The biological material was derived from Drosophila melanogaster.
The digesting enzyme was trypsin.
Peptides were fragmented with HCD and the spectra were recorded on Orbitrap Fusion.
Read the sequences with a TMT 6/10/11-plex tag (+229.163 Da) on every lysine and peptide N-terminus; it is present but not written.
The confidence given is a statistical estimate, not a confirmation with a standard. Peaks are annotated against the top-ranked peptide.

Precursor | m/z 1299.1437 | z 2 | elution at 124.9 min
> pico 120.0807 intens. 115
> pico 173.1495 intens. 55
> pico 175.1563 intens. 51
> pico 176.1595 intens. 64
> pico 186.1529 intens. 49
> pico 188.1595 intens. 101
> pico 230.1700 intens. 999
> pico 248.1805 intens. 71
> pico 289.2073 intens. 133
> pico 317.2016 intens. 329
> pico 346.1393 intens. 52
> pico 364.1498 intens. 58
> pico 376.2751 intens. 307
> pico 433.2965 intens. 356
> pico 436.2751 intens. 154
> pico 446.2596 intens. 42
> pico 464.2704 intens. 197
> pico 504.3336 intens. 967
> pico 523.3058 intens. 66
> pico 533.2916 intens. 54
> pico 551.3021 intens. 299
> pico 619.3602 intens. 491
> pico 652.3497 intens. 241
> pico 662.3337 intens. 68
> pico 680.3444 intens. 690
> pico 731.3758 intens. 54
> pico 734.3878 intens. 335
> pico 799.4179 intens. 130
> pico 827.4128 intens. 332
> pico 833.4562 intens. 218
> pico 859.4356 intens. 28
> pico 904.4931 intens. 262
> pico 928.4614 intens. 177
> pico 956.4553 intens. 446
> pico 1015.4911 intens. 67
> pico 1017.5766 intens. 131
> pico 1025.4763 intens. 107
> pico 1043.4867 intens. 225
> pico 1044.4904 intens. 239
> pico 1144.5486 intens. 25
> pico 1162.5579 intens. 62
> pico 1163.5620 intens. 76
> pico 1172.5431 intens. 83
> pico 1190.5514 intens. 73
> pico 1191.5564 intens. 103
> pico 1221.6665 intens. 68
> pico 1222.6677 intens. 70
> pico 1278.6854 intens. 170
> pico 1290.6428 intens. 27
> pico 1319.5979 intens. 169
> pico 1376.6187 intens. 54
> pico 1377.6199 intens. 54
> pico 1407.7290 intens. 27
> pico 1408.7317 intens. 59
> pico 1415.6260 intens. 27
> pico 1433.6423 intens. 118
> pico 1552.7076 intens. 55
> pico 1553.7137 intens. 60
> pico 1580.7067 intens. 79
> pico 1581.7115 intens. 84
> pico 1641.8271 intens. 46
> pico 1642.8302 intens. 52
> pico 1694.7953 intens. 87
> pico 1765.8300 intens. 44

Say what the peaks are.
ion	m/z
immonium F	120.0807
whole tag	230.1700
a1	289.2073
b1	317.2016
internal FSE-18	346.1393
internal FSE	364.1498
y1	376.2751
y2	433.2965
a2	436.2751
b2-18	446.2596
b2	464.2704
y3	504.3336
a3	523.3058
b3-18	533.2916
b3	551.3021
y4	619.3602
a4	652.3497
b4-18	662.3337
b4	680.3444
y5	734.3878
a5	799.4179
b5	827.4128
y6	833.4562
y7	904.4931
a6	928.4614
b6	956.4553
y17-17^2	1015.4911
y8	1017.5766
b7-18	1025.4763
b7	1043.4867
b7 M+1	1044.4904
a8	1162.5579
a8 M+1	1163.5620
b8-18	1172.5431
b8	1190.5514
b8 M+1	1191.5564
y10	1221.6665
y10 M+1	1222.6677
y11	1278.6854
b9	1319.5979
b10	1376.6187
b10 M+1	1377.6199
y12	1407.7290
b11-18	1415.6260
b11	1433.6423
a12	1552.7076
a12 M+1	1553.7137
b12	1580.7067
b12 M+1	1581.7115
y14	1641.8271
y14 M+1	1642.8302

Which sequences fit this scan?
SFSEFESFEGGFLAVDDAGK (0.99)